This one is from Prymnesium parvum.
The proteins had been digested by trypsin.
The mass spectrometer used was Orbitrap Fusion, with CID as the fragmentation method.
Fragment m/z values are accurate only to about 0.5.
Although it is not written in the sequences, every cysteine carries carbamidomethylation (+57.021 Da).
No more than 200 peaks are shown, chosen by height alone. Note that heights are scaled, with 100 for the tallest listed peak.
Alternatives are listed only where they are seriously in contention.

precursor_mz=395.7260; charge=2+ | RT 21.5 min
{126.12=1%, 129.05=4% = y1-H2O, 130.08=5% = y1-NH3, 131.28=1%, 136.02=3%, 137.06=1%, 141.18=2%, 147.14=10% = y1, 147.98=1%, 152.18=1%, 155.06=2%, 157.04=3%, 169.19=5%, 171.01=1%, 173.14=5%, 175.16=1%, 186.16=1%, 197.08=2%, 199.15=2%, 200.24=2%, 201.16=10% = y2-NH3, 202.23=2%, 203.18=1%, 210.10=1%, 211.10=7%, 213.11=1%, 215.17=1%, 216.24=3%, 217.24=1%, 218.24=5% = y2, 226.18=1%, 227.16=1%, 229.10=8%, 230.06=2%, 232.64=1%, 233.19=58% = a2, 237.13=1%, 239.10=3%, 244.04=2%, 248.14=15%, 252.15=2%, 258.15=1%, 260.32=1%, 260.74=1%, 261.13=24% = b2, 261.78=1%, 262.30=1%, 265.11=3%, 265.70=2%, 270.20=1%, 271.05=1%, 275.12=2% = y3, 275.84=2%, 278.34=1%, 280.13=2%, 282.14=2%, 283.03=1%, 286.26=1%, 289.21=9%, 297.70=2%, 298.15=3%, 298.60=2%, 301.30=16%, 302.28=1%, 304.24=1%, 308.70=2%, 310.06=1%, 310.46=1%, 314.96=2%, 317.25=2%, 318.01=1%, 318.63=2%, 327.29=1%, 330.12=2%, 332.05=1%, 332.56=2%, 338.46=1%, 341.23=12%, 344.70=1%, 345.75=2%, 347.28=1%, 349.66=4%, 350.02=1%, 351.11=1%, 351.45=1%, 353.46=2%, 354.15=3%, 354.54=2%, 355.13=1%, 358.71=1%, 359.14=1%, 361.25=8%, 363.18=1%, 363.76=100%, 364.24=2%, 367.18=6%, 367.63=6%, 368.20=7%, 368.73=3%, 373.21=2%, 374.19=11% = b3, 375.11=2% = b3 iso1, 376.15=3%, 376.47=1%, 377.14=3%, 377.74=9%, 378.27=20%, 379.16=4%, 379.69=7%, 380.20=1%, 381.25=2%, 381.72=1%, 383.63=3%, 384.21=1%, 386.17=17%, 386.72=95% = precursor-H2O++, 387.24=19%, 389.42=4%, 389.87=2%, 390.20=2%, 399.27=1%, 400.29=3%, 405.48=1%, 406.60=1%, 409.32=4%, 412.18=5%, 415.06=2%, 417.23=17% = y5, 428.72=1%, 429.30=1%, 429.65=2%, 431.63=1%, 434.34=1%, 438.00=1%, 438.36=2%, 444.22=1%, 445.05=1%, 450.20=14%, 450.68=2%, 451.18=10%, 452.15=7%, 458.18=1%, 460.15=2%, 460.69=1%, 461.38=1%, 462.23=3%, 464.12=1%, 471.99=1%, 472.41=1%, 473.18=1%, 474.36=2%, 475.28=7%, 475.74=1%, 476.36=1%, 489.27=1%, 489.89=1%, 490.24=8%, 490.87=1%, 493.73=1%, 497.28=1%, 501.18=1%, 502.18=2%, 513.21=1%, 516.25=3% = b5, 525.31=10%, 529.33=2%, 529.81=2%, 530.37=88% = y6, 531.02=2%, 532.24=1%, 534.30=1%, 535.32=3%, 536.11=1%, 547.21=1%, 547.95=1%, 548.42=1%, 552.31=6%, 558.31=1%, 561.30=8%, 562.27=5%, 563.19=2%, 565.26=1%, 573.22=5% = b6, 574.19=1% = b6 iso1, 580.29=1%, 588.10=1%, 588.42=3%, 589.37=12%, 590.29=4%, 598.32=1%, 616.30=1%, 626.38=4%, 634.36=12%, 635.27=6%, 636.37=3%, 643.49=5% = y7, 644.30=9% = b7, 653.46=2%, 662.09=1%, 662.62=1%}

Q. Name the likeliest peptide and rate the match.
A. M[Oxidation]LLAAGAK (0.99)

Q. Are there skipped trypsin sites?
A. There are none.

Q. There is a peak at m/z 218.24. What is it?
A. Identity of m/z 218.24: y2 - the last 2 residues (AK), charge 1+.